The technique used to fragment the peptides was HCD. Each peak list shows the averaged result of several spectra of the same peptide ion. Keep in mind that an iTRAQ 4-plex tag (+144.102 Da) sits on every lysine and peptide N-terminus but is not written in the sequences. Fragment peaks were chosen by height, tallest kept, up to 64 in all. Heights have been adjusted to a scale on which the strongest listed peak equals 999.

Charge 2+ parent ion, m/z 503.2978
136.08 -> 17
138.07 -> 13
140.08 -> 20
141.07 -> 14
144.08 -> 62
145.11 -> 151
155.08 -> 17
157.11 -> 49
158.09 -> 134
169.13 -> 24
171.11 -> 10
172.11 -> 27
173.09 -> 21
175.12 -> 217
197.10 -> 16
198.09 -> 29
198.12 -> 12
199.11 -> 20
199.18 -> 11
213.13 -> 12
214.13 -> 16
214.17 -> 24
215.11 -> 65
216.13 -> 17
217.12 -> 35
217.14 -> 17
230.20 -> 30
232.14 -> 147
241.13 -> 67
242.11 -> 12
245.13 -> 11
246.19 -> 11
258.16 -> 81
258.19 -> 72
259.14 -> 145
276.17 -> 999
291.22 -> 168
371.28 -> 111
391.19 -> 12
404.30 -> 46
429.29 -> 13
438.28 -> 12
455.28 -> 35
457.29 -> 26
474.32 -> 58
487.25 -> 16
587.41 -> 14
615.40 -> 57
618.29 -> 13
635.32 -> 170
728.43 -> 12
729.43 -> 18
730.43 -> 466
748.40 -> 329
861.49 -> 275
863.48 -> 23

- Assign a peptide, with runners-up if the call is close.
  IIMLDTR [0.98]

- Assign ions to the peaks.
  175.12 is y1; 276.17 is y2; 391.19 is y3; 635.32 is y5; 748.40 is y6; 258.19 is b1; 371.28 is b2; 615.40 is b4; 730.43 is b5; 157.11 is y1-H2O; 158.09 is y1-NH3; 258.16 is y2-H2O; 259.14 is y2-NH3; 487.25 is y4-NH3; 618.29 is y5-NH3; 230.20 is a1; 474.32 is a3; 587.41 is a4; 217.14 is int. IM-CO; 245.13 is int. IM; 145.11 is tag ion

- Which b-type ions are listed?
  b1, b2, b4 and b5.

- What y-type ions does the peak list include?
  y1, y2, y3, y5 and y6.

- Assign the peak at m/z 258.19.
  The ion b1 accounts for m/z 258.19: the first residue (I), charge 1+.